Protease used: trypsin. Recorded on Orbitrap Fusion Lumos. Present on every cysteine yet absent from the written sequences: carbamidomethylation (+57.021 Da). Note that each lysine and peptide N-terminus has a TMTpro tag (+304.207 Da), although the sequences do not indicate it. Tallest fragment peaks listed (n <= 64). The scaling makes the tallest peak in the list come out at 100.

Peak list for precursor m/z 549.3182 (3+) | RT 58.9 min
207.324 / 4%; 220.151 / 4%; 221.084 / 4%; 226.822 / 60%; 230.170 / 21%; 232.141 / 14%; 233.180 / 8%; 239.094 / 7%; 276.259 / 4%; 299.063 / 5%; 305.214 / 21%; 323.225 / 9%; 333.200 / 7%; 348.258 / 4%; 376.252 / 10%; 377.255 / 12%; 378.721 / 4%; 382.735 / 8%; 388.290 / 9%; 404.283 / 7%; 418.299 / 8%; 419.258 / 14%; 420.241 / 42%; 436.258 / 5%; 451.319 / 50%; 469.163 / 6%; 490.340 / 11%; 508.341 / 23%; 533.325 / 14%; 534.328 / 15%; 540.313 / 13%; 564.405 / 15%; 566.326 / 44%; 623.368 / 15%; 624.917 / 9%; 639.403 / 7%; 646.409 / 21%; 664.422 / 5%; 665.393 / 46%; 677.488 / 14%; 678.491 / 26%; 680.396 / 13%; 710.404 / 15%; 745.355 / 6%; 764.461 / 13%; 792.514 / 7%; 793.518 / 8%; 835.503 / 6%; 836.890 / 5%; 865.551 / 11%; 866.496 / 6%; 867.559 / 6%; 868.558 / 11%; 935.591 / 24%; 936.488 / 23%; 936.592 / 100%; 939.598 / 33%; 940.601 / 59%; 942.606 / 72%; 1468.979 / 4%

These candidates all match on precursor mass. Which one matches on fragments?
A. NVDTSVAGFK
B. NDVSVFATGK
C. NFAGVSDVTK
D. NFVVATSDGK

D, peptide NFVVATSDGK. The counts of b and y ions that match are 2 for A, 3 for B, 3 for C and 9 for D.

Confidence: 0.99
Peak identities: 451.319 = y1 +K | 508.341 = y2 +G | 623.368 = y3 +D | 710.404 = y4 +S | 419.258 = b1 +N | 566.326 = b2 +F | 665.393 = b3 +V | 764.461 = b4 +V | 835.503 = b5 +A | 305.214 = intact tag